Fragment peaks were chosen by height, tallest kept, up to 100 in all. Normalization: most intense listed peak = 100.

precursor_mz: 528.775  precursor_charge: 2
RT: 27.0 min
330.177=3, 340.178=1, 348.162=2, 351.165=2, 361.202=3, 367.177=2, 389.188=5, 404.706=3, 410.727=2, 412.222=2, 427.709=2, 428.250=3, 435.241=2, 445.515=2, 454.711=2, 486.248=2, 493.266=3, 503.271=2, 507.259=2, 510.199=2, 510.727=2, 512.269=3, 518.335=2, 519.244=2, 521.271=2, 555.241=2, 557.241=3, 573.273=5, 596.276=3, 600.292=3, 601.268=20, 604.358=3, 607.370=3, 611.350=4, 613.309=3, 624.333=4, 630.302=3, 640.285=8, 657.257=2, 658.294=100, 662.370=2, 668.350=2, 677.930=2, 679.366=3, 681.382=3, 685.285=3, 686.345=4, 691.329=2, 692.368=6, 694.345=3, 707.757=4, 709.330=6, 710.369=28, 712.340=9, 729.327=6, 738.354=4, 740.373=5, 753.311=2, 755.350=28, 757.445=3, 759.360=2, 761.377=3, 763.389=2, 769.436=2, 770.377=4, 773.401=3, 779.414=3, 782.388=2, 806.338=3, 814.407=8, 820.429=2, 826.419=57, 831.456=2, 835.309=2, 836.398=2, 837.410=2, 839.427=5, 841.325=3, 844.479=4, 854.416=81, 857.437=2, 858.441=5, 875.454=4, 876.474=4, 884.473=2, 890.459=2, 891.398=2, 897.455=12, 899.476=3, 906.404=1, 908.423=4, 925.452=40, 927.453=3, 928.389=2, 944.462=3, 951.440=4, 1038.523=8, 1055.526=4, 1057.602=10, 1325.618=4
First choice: TRMPDGPVAL, very high
PTMs: none
Molecular formula: C45H77N13O14S
Bonds covered: 7 of 9
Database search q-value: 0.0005
Protein match: Cytoplasmic dynein 1 heavy chain 1 (DYNC1H1, Q14204)
Position in protein: 1024-1033
Organism: Homo sapiens
Precursor neutral mass: 1055.535 Da
Order not shown by the fragments: T1-M3
Interpreted peaks:
m/z 668.350: y7
m/z 389.188: b3 +TRM
m/z 486.248: b4 +P
m/z 601.268: b5 +D
m/z 658.294: b6 +G
m/z 755.350: b7 +P
m/z 854.416: b8 +V
m/z 427.709: b8²⁺
m/z 925.452: b9 +A
m/z 640.285: b6-H2O
m/z 836.398: b8-H2O
m/z 908.423: b9-NH3
m/z 454.711: b9-NH3²⁺
m/z 361.202: a3
m/z 573.273: a5
m/z 630.302: a6
m/z 826.419: a8
m/z 897.455: a9
m/z 837.410: b8-H2O+i

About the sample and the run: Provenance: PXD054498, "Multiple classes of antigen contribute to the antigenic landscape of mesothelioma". Derived from Homo sapiens. Recorded for this sample: material: pleural effusion cells; clinical group: epithelioid malignant pleural mesothelioma; extract: HLA class I peptides (W6/32 immunoprecipitation). There was no protease digestion in this experiment. For these measurements the instrument was Bruker Daltonics timsTOF series.